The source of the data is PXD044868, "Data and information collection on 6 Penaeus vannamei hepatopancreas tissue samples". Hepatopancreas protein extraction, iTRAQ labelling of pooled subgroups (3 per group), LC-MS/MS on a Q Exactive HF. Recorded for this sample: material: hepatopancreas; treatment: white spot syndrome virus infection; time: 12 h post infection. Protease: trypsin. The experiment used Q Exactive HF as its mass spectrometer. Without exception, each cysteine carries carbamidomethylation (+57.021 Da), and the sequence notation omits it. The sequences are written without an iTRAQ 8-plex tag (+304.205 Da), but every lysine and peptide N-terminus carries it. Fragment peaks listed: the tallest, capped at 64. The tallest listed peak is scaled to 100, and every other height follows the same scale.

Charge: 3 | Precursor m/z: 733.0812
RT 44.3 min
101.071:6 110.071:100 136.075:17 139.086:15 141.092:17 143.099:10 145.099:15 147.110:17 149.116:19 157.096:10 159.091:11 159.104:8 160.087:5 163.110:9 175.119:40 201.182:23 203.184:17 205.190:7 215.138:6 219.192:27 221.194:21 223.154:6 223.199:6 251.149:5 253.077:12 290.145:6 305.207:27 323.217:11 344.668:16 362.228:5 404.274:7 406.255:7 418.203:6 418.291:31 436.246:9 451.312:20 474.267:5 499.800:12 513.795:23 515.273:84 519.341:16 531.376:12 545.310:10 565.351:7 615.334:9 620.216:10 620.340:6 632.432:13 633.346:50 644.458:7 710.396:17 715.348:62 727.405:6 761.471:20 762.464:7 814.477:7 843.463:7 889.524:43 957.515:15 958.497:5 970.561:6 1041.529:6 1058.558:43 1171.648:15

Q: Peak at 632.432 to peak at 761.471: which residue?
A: Measured gap 129.039 versus residue mass 129.043: a match to glutamate (E).

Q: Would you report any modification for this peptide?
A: No modification to report.

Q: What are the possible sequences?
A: {"TLLEQHITNQGLAAIDR": 0.99}

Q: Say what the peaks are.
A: 101.071 imm(Q); 110.071 imm(H); 175.119 y1; 290.145 y2; 406.255 b1; 474.267 y4; 513.795 b6++; 519.341 b2; 545.310 y5; 632.432 b3; 727.405 prec-NH3+++; 761.471 b4; 843.463 y8; 889.524 b5; 957.515 y9; 1041.529 y10-NH3; 1058.558 y10; 1171.648 y11

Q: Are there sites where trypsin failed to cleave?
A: Count: 0.

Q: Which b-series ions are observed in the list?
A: b1, b2, b3, b4, b5 and b6.

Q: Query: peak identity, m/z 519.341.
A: The peak at m/z 519.341 is b2: the first 2 residues (TL), charge 1+.